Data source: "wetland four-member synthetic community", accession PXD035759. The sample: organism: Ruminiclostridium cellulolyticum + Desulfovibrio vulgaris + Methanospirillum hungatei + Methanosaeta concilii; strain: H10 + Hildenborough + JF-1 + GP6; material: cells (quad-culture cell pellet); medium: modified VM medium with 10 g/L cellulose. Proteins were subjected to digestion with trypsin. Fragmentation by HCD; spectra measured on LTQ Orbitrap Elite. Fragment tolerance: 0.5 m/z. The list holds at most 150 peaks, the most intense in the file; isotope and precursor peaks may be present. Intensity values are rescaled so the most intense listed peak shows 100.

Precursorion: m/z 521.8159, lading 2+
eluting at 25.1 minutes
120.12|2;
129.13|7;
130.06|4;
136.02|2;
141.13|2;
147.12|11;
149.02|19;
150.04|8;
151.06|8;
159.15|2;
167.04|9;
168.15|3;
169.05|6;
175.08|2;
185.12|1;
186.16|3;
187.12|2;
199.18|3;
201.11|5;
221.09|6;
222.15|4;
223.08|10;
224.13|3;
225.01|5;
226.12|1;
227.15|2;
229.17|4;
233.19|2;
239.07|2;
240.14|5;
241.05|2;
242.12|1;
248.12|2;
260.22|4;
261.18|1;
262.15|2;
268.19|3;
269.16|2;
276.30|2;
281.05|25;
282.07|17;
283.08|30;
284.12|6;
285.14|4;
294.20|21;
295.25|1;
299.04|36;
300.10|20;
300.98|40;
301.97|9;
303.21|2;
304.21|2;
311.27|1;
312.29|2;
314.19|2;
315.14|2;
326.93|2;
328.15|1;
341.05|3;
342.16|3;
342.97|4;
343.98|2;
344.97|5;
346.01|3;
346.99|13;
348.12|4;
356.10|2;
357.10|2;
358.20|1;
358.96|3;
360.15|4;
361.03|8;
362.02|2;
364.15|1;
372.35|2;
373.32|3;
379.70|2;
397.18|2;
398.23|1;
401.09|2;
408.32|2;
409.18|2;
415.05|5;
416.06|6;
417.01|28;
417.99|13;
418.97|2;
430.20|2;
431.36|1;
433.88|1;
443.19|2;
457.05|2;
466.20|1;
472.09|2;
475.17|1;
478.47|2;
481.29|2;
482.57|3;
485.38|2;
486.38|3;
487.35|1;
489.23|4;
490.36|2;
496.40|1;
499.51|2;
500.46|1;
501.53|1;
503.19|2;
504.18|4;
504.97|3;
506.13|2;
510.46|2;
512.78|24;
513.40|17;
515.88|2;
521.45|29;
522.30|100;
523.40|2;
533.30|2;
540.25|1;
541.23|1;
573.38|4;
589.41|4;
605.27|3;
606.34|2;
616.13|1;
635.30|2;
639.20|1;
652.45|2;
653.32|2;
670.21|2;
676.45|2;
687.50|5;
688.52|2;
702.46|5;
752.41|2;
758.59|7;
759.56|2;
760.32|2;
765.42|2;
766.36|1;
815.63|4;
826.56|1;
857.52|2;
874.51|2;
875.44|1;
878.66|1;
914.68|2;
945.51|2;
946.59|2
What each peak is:
129.13 y1-H2O
147.12 y1
169.05 b2-NH3
186.16 b2
260.22 y2
268.19 b3-NH3
373.32 y3
486.38 y4
512.78 precursor-H2O++
540.25 b6-NH3
573.38 y5
687.50 y6
688.52 y6 isotope
758.59 y7
759.56 y7 isotope
765.42 b8-H2O
766.36 b8-H2O isotope
857.52 y8
Proposed peptides:
1. QGVANSILIK (90%)
Modifications: none; Precursor error: -1.0 ppm; Intensity explained: 11%; Backbone bonds with an ion: 8 of 9; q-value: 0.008; Protein: Enolase (eno, B8I4U1); Location: 332-341; Taxon: Ruminiclostridium cellulolyticum; Measured neutral mass: 1041.617 Da; Order taken from the database: Q1-G2